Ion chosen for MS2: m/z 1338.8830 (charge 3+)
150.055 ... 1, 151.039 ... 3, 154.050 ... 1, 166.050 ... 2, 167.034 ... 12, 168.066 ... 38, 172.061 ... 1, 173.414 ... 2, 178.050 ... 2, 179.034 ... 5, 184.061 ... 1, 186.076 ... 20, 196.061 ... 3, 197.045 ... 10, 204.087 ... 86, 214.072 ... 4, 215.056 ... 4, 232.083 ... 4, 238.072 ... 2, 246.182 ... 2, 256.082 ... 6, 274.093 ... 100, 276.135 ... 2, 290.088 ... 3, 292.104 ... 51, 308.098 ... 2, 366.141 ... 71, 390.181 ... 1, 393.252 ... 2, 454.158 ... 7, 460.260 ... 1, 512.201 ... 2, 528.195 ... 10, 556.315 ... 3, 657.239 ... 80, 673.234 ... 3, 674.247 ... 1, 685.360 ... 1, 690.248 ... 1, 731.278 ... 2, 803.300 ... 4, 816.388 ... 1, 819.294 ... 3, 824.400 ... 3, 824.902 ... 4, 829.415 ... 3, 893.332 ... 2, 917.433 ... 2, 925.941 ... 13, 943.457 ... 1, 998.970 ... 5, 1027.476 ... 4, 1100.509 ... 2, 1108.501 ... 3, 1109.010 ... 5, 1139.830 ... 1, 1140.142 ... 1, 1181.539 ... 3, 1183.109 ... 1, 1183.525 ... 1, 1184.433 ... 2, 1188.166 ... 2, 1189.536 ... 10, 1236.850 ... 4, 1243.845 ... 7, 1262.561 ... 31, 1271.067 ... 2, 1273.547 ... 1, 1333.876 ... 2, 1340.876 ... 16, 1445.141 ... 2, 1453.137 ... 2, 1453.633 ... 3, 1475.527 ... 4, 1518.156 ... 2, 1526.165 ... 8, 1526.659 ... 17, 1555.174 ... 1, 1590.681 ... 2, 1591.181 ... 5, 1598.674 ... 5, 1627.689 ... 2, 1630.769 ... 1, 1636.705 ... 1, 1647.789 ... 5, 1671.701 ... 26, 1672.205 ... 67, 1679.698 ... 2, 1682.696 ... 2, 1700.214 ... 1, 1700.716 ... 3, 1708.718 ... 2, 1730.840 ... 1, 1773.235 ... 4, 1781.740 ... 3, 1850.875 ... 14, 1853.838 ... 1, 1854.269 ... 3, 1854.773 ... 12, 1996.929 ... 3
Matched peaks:
y2+: 246.182
y3+: 393.252
y4+: 556.315
y5+: 685.360
y7+: 829.415
y8+: 943.457
b4+: 460.260
oxonium HexNAc-2H2O: 168.066
oxonium HexNAc-H2O: 186.076
oxonium HexNAc: 204.087
oxonium NeuAc-H2O: 274.093
oxonium NeuGc-H2O: 290.088
oxonium NeuAc: 292.104
oxonium NeuGc: 308.098
oxonium HexHexNAc: 366.141
oxonium HexHexNAcFuc: 512.201
oxonium Hex2HexNAc: 528.195
oxonium HexHexNAcNeuAc: 657.239
Y0++: 824.400
Y1++: 925.941
Y1+Fuc++: 998.970
Y2++: 1027.476
Y2+Fuc++: 1100.509
Y3++: 1108.501
Y4++: 1189.536
Y0+: 1647.789
Y1+: 1850.875
Y1+Fuc+: 1996.929
int(FQ): 276.135
int(FQN): 390.181
Y0++ isotope: 824.902
Y3++ isotope: 1109.010
Possible sequences:
1) LAFQNMN[+2366.8253]GSEYFVK, probability 90%
Mods: an N-glycan of composition HexNAc4Hex5Fuc1NeuAc1NeuGc1 on N7 | Monoisotopic mass: 4013.6015 Da | Bonds covered: 7 of 13 | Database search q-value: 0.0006 | Measured neutral mass: 4013.627 Da | Residues whose order the peaks leave open: L1-Q4, N5-M6, G8-S9, V13-K14

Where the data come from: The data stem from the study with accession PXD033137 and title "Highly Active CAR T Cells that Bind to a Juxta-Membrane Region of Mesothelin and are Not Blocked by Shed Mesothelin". Sample species: Homo sapiens. Sample conditions: extract: anti-MSLN affinity-purified shed MSLN, trypsin digest; fraction: pooled fractions. The protease used was trypsin. Data acquired on Orbitrap Fusion.